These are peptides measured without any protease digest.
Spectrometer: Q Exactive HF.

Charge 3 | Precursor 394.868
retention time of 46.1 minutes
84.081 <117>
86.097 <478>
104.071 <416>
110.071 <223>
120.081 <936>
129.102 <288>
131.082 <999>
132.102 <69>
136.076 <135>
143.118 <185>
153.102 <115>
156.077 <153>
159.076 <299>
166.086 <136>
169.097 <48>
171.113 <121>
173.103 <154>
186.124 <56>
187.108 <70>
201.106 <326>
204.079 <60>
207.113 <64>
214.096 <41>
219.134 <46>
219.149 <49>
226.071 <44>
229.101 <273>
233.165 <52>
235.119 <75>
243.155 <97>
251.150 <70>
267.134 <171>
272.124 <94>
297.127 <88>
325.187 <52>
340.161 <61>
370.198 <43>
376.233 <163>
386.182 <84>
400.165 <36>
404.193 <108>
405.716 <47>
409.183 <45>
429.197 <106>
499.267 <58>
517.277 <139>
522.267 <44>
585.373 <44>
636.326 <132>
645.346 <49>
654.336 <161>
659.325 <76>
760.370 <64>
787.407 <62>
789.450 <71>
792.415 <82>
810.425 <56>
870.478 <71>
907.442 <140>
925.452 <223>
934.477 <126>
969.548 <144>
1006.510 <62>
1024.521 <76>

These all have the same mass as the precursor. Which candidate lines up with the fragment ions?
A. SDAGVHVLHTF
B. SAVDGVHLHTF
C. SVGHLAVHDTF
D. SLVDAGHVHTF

B (SAVDGVHLHTF).

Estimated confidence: 0.99
Ion assignments:
86.097 → L/I immonium
110.071 → H immonium
120.081 → F immonium
131.082 → a2
143.118 → int. AV-CO
159.076 → b2
166.086 → y1
171.113 → int. AV
251.150 → int. HL
267.134 → y2
272.124 → int. VDG
386.182 → y3-H2O
404.193 → y3
405.716 → y7^2+
409.183 → int. DGVH
499.267 → y4-H2O
517.277 → y4
636.326 → y5-H2O
654.336 → y5
792.415 → y7-H2O
810.425 → y7
907.442 → y8-H2O
925.452 → y8
1006.510 → y9-H2O
1024.521 → y9